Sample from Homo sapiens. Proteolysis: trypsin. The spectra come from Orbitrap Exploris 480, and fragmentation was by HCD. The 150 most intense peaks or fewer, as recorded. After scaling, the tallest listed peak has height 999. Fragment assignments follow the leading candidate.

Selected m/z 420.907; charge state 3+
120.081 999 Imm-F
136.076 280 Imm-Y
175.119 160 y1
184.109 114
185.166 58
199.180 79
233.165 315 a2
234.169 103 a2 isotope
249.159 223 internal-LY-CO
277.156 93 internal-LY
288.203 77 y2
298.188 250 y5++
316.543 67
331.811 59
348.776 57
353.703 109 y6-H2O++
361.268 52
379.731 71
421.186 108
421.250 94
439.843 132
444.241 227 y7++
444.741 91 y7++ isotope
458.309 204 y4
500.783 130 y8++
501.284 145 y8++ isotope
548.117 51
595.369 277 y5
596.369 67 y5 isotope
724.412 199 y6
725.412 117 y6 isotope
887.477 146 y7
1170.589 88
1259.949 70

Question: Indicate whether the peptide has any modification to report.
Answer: None to report.

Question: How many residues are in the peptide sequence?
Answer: 10 amino acid residues.

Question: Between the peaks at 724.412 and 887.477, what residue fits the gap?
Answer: Measured gap 163.065 versus residue mass 163.063: a match to tyrosine (Y).

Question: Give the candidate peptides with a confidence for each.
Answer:
1. FILYEHGLLR, probability 99%

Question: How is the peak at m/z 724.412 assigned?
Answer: The identity of the m/z 724.412 peak is y6: the last 6 residues (EHGLLR), charge 1+.